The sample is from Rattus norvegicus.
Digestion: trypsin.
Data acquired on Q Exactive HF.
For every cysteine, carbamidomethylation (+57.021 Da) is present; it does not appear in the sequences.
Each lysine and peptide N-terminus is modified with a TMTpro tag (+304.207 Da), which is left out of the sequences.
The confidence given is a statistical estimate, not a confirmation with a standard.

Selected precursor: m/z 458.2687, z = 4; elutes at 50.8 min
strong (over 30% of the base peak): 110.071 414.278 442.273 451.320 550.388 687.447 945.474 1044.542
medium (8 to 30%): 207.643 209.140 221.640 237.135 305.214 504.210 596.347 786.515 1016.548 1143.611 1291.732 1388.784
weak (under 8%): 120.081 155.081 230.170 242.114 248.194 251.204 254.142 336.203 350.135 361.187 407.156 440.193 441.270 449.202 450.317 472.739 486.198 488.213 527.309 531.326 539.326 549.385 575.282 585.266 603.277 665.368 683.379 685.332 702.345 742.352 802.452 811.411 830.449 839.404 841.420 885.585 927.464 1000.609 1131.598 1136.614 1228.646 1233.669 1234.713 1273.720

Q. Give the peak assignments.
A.
m/z 451.320: y1
m/z 550.388: y2
m/z 687.447: y3
m/z 786.515: y4
m/z 885.585: y5
m/z 1000.609: y6
m/z 1234.713: y8
m/z 1291.732: y9
m/z 1388.784: y10
m/z 442.273: b1
m/z 221.640: b1 2+
m/z 539.326: b2
m/z 596.347: b3
m/z 683.379: b4
m/z 830.449: b5
m/z 945.474: b6
m/z 1044.542: b7
m/z 1143.611: b8
m/z 1273.720: y9-H2O
m/z 665.368: b4-H2O
m/z 927.464: b6-H2O
m/z 414.278: a1
m/z 802.452: a5
m/z 1016.548: a7
m/z 155.081: int(PG)
m/z 209.140: int(VH-CO)
m/z 237.135: int(VH)
m/z 242.114: int(PGS)
m/z 336.203: int(VVH)
m/z 350.135: int(SFD)
m/z 407.156: int(GSFD)
m/z 449.202: int(SFDV)
m/z 504.210: int(PGSFD)
m/z 603.277: int(PGSFDV)
m/z 110.071: immonium H
m/z 120.081: immonium F
m/z 305.214: tag ion

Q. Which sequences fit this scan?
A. HPGSFDVVHVK
Certainty: 99%

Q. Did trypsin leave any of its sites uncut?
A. The peptide contains none.

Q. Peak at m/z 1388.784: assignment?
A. The peak at m/z 1388.784 comes from y10, that is, the last 10 residues (PGSFDVVHVK), charge 1+.

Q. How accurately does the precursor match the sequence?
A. By calculation the m/z is 458.2684, which means an error of +0.7 ppm.

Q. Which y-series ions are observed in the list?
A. y1, y2, y3, y4, y5, y6, y8, y9 and y10.